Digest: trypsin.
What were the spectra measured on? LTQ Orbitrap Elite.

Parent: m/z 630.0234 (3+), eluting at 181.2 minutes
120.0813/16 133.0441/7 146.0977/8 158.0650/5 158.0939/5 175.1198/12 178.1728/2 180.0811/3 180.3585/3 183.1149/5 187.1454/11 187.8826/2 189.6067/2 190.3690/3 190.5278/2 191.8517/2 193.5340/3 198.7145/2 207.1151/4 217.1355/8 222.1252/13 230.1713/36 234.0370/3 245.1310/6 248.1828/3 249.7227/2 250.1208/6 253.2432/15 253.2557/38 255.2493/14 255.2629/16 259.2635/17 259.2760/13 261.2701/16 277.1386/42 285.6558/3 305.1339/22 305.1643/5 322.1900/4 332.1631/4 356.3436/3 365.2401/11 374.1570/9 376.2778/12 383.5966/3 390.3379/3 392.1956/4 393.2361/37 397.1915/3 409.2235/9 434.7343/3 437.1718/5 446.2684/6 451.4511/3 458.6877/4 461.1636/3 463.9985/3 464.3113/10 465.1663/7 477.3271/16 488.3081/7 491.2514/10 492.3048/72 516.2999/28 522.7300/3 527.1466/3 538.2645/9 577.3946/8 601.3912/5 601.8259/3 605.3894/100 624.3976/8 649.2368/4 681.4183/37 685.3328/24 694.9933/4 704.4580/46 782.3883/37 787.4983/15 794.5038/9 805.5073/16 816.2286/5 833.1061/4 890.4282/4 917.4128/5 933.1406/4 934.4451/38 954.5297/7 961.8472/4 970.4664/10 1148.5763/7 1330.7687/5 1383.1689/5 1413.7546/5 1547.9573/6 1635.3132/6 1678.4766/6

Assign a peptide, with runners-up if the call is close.
(+229.16)-YVLVTLSTPFESFR
Chance of being right: 0.99

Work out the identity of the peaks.
120.0813: Imm-F, 158.0939: y1-NH3, 175.1198: y1, 217.1355: int(PF-CO), 230.1713: cleaved tag, 245.1310: int(PF), 305.1643: y2-NH3, 322.1900: y2, 365.2401: a1, 392.1956: y3-NH3, 393.2361: b1, 409.2235: y3, 464.3113: a2, 492.3048: b2, 538.2645: y4, 577.3946: a3, 605.3894: b3, 685.3328: y5, 704.4580: b4, 782.3883: y6, 787.4983: b5-H2O, 805.5073: b5, 970.4664: y8

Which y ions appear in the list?
y1, y2, y3, y4, y5, y6 and y8.